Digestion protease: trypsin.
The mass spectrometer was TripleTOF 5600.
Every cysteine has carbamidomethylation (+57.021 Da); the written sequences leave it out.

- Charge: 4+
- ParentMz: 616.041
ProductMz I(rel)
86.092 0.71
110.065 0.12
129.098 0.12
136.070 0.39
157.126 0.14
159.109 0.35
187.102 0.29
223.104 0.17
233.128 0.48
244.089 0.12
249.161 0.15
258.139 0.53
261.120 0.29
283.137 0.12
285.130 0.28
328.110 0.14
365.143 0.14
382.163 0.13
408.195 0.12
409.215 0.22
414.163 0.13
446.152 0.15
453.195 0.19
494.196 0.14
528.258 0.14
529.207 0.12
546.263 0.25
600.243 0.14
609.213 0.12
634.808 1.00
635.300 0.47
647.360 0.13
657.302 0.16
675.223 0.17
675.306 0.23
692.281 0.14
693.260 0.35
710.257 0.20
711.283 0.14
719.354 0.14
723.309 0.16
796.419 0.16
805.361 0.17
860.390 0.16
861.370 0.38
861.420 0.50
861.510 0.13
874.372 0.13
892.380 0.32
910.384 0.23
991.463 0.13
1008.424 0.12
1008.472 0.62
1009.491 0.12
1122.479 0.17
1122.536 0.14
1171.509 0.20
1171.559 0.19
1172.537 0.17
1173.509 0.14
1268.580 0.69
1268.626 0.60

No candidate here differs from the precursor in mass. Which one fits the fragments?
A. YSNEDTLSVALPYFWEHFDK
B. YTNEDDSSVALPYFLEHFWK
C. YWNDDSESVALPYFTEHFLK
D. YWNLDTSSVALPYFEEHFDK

A
Match counts for b and y ions: 11 for A, 1 for B, 0 for C and 3 for D.

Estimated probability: 99%
Marked peaks:
- y3, 409.215
- y4, 546.263
- y5, 675.306
- y7, 1008.472
- y8, 1171.509
- y9, 1268.580
- b3, 365.143
- b4, 494.196
- b5, 609.213
- b6, 710.257
- b8, 910.384
- y4-H2O, 528.258
- y5-H2O, 657.302
- b8-H2O, 892.380
- a2, 223.104
- internal-SNED, 446.152
- internal-PYFWE, 723.309